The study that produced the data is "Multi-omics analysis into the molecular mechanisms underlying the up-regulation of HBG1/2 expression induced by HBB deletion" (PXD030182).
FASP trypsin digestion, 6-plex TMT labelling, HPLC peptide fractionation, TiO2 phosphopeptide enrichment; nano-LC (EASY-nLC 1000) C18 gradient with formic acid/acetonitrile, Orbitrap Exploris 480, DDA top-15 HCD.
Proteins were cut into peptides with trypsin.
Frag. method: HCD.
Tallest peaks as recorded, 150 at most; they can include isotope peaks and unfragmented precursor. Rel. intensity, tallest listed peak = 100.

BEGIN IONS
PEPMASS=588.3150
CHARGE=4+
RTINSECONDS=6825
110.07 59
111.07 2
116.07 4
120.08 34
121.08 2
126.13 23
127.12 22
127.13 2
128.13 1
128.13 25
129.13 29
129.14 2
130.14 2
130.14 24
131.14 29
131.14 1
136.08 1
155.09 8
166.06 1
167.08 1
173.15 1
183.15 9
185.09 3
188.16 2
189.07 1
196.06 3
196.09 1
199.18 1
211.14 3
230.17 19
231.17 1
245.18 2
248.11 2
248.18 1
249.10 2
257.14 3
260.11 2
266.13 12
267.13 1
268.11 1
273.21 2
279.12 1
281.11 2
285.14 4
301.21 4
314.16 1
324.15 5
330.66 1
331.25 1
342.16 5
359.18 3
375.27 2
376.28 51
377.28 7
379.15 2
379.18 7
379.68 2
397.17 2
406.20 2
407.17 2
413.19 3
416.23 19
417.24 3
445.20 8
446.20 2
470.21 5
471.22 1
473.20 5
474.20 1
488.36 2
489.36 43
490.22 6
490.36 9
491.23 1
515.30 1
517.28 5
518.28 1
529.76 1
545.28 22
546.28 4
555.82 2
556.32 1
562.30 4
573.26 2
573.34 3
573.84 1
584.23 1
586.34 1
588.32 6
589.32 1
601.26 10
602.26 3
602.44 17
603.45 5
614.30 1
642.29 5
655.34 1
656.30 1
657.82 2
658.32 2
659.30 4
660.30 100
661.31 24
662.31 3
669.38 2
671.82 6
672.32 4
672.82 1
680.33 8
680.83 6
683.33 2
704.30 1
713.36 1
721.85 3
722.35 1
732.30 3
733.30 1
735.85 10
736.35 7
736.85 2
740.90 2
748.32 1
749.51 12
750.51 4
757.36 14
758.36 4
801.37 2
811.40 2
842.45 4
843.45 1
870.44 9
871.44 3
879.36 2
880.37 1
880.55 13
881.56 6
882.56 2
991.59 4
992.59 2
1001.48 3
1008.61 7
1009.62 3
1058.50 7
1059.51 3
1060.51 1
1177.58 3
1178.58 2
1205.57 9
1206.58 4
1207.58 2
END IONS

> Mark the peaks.
y_1+	376.28
y_2+	489.36
y_2++	245.18
y_3+	602.44
y_4+	749.51
y_5+	880.55
y_6+	1008.61
y_7++	573.34
y_10++	740.90
b_1+	301.21
b_2+	416.23
b_3+	545.28
b_4+	660.30
b_5+	757.36
b_6+	870.44
b_7+	1001.48
b_8+	1058.50
b_9+	1205.57
b_10++	671.82
b_11++	735.85
b_12++	801.37
y_6-NH3+	991.59
b_4-H2O+	642.29
a_1+	273.21
a_3+	517.28
a_6+	842.45
a_9+	1177.58
prec++++	588.32
PI-CO internal	183.15
MG internal	189.07
PI internal	211.14
FH-CO internal	257.14
QM internal	260.11
HQ internal	266.13
MF internal	279.12
FH internal	285.14
GFH internal	342.16
HQM internal	397.17
QMF internal	407.17
FHQ internal	413.19
GFHQ internal	470.21
MGFH internal	473.20
PIMGF internal	546.28
PIMGFH internal	683.33
Imm-H	110.07
Imm-F	120.08
tag ion	230.17
reporter	126.13
reporter	127.12
reporter	127.13
reporter	128.13
reporter	128.13
reporter	129.13
reporter	129.14
reporter	130.14
reporter	130.14
reporter	131.14
reporter	131.14
Imm-H 13C	111.07
Imm-F 13C	121.08
tag ion 13C	231.17
HQ internal 13C	267.13
y_1+ 13C	377.28
b_2+ 13C	417.24
GFHQ internal 13C	471.22
MGFH internal 13C	474.20
y_2+ 13C	490.36
a_3+ 13C	518.28
y_7++ 13C	573.84
y_3+ 13C	603.45
b_4+ 13C	661.31
b_4+ 13C2	662.31
b_10++ 13C	672.32
b_10++ 13C2	672.82
b_11++ 13C	736.35
b_11++ 13C2	736.85
y_4+ 13C	750.51
b_5+ 13C	758.36
a_6+ 13C	843.45
b_6+ 13C	871.44
y_5+ 13C	881.56
y_5+ 13C2	882.56
y_6-NH3+ 13C	992.59
y_6+ 13C	1009.62
b_8+ 13C	1059.51
b_8+ 13C2	1060.51
a_9+ 13C	1178.58
b_9+ 13C	1206.58
b_9+ 13C2	1207.58

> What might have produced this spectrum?
  [TMT6plex]-ADEDPIMGFHQMFLLK[TMT6plex]	high